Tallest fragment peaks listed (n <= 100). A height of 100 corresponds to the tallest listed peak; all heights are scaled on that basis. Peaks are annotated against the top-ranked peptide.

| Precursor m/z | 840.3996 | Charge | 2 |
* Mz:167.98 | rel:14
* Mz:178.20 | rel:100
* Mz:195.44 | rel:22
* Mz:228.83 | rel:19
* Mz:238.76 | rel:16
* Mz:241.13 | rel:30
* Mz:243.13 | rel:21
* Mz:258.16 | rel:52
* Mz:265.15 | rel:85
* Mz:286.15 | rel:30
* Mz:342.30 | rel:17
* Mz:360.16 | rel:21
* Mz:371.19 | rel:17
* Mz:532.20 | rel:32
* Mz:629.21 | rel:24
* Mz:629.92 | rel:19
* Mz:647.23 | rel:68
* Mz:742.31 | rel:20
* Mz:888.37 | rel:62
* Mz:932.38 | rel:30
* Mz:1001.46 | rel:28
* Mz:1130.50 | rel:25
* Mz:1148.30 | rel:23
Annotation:
b5: 647.23
b8 +LIQ: 1001.46
b9 +E: 1130.50
b5-H2O: 629.21
b6-H2O: 742.31
Leading candidate: EDLEC(+57.02)LIQEQM(+15.99)KK
Assignment confidence: probable, 90%
Modified residues: carbamidomethylation on C5 and oxidation on M11
Monoisotopic mass: 1678.7906 Da
Mass error: -3.5 ppm
Cleavages seen: 3 of 12
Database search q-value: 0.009
Residues the ladder does not order: E1-C5, L6-Q8, Q10-K13

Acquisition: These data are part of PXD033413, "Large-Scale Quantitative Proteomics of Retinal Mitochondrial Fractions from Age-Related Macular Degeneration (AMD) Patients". Taxon: Homo sapiens. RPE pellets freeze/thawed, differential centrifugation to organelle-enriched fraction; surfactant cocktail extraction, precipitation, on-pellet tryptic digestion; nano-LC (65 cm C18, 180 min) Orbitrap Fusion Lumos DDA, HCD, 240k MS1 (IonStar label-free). Digestion was done with trypsin. Measurements were performed with Orbitrap Fusion Lumos as the instrument.